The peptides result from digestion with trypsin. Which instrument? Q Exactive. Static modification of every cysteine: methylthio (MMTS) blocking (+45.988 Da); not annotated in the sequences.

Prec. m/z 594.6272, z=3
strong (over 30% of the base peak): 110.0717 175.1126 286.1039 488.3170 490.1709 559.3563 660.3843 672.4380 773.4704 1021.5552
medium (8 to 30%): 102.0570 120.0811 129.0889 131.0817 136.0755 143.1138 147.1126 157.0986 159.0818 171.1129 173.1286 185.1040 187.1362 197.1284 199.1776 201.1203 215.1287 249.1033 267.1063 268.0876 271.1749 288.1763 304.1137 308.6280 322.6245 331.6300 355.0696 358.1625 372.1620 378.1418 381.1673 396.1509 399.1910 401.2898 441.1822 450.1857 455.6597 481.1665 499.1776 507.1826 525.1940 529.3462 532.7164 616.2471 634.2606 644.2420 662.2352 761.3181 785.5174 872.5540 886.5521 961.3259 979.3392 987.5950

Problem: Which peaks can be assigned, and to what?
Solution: 102.0570 a1, 110.0717 immonium H, 267.1063 b2, 271.1749 y2-NH3, 322.6245 b5-H2O^2, 331.6300 b5^2, 372.1620 b6-H2O^2, 378.1418 b3-H2O, 381.1673 b6^2, 396.1509 b3, 401.2898 y3, 455.6597 b7^2, 488.3170 y4, 490.1709 b8-H2O^2, 499.1776 b8^2, 507.1826 b4-H2O, 525.1940 b4, 559.3563 y5, 644.2420 b5-H2O, 672.4380 y6, 761.3181 b6, 785.5174 y7, 872.5540 y8, 979.3392 b8-H2O, 1021.5552 y9

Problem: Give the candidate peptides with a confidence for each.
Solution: EHEEHVCSILASLLR
Reliability: 99%